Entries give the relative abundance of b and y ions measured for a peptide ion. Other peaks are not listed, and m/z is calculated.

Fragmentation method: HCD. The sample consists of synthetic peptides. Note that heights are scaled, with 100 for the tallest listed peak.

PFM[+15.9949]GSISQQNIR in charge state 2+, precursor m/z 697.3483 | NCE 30
175.1190	14 (y1)
245.1284	43 (b2)
288.2030	5 (y2)
392.1638	30 (b3)
402.2459	10 (y3)
449.1853	7 (b4)
530.3045	14 (y4)
536.2173	8 (b5)
575.2877	13 (y10²⁺)
648.8219	19 (y11²⁺)
649.3014	8 (b6)
658.3631	15 (y5)
736.3334	2 (b7)
745.3951	74 (y6)
858.4792	31 (y7)
945.5112	23 (y8)
1002.5327	100 (y9)
1106.4935	1 (b10)
1149.5681	52 (y10)
1296.6365	11 (y11)

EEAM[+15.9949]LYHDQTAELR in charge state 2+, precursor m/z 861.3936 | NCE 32
175.1190	25 (y1)
288.2030	40 (y2)
485.2411	30 (y8²⁺)
623.3148	22 (y10²⁺)
717.3890	34 (y6)
832.4159	47 (y7)
969.4749	100 (y8)
1132.5382	97 (y9)
1245.6222	17 (y10)

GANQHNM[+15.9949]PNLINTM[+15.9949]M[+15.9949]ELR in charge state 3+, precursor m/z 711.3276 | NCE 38
129.0659	32 (b2)
175.1190	93 (y1)
243.1088	12 (b3)
288.2030	66 (y2)
417.2456	14 (y3)
490.7038	36 (b9²⁺)
508.2263	18 (b5)
547.2458	54 (b10²⁺)
564.2810	17 (y4)
622.2692	67 (b6)
769.3046	100 (b7)
926.4070	58 (y7)
980.4003	44 (b9)
1039.4911	13 (y8)
1093.4844	15 (b10)

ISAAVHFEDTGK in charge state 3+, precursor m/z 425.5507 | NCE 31
147.1128	63 (y1)
201.1234	24 (b2)
204.1343	19 (y2)
305.1819	71 (y3)
417.1931	92 (y7²⁺)
420.2089	18 (y4)
466.7273	30 (y8²⁺)
502.2458	22 (y9²⁺)
537.7643	38 (y10²⁺)
549.2515	25 (y5)
581.2804	97 (y11²⁺)
696.3199	79 (y6)
833.3788	100 (y7)
932.4472	22 (y8)
1003.4843	14 (y9)

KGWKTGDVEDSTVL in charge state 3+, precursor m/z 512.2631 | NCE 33
132.1019	100 (y1)
186.1237	3 (b2)
231.1703	15 (y2)
372.2030	9 (b3)
387.2007	3 (b7²⁺)
436.7349	6 (b8²⁺)
500.2980	8 (b4)
501.2562	16 (b9²⁺)
558.7697	39 (b10²⁺)
601.3456	3 (b5)
602.2856	10 (b11²⁺)
652.8095	6 (b12²⁺)
658.3671	1 (b6)
702.3437	1 (b13²⁺)
773.3940	8 (b7)
872.4625	7 (b8)
1001.5051	6 (b9)
1116.5320	5 (b10)
1203.5641	1 (b11)
1304.6117	1 (b12)

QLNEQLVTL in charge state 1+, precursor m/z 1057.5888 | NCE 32
233.1496	9 (y2)
242.1499	49 (b2)
356.1928	22 (b3)
485.2354	100 (b4)
613.2940	45 (b5)
726.3781	30 (b6)
825.4465	14 (b7)

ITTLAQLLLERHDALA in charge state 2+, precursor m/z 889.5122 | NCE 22
215.1390	1 (b2)
316.1867	1 (b3)
429.2708	2 (b4)
500.3079	2 (b5)
526.2620	7 (y5)
626.8848	1 (b11²⁺)
628.3665	4 (b6)
639.8619	1 (y11²⁺)
675.3804	3 (y12²⁺)
682.3631	9 (y6)
695.4142	8 (b12²⁺)
731.9225	3 (y13²⁺)
741.4505	5 (b7)
752.9277	25 (b13²⁺)
782.4463	9 (y14²⁺)
788.4463	45 (b14²⁺)
811.4057	8 (y7)
832.9702	2 (y15²⁺)
844.9883	100 (b15²⁺)
854.5346	4 (b8)
924.4897	9 (y8)
967.6187	2 (b9)
1037.5739	8 (y9)
1096.6613	1 (b10)
1150.6578	5 (y10)
1252.7623	4 (b11)
1278.7164	4 (y11)
1349.7535	2 (y12)
1389.8213	1 (b12)

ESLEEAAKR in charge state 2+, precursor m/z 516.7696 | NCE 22
175.1190	38 (y1)
217.0819	28 (b2)
287.6690	5 (y5²⁺)
303.2139	15 (y2)
330.1660	18 (b3)
352.1903	14 (y6²⁺)
374.2510	27 (y3)
408.7323	100 (y7²⁺)
445.2881	56 (y4)
452.2484	92 (y8²⁺)
459.2086	24 (b4)
574.3307	89 (y5)
588.2512	10 (b5)
659.2883	9 (b6)
703.3734	78 (y6)
730.3254	6 (b7)
816.4574	35 (y7)
858.4203	6 (b8)

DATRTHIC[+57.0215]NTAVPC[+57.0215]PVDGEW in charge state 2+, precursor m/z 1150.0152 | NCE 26
670.8224	6 (b12²⁺)
702.3093	41 (y6)
795.4108	10 (b7)
799.3641	6 (b14²⁺)
862.3400	5 (y7)
897.4247	11 (b16²⁺)
954.9382	26 (b17²⁺)
955.4414	14 (b8)
959.3928	100 (y8)
983.4489	8 (b18²⁺)
1047.9702	20 (b19²⁺)
1058.4612	11 (y9)
1241.5691	10 (b11)
1340.6376	72 (b12)

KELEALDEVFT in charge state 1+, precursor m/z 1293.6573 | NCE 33
258.1448	20 (b2)
267.1339	4 (y2)
371.2289	31 (b3)
500.2715	46 (b4)
571.3086	64 (b5)
684.3926	81 (b6)
799.4196	93 (b7)
928.4622	92 (b8)
1027.5306	100 (b9)
1174.5990	33 (b10)

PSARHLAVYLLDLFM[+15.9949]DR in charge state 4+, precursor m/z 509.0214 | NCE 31
175.1190	9 (y1)
290.1459	6 (y2)
292.6285	16 (y4²⁺)
331.6903	6 (b6²⁺)
349.1705	13 (y5²⁺)
367.2088	27 (b7²⁺)
416.7430	65 (b8²⁺)
437.1813	35 (y3)
498.2747	100 (b9²⁺)
549.2892	6 (b5)
554.8167	56 (b10²⁺)
584.2497	55 (y4)
611.3588	9 (b11²⁺)
662.3733	5 (b6)
668.8723	41 (b12²⁺)
697.3338	16 (y5)
733.4104	8 (b7)
812.3607	27 (y6)
832.4788	19 (b8)
995.5421	9 (b9)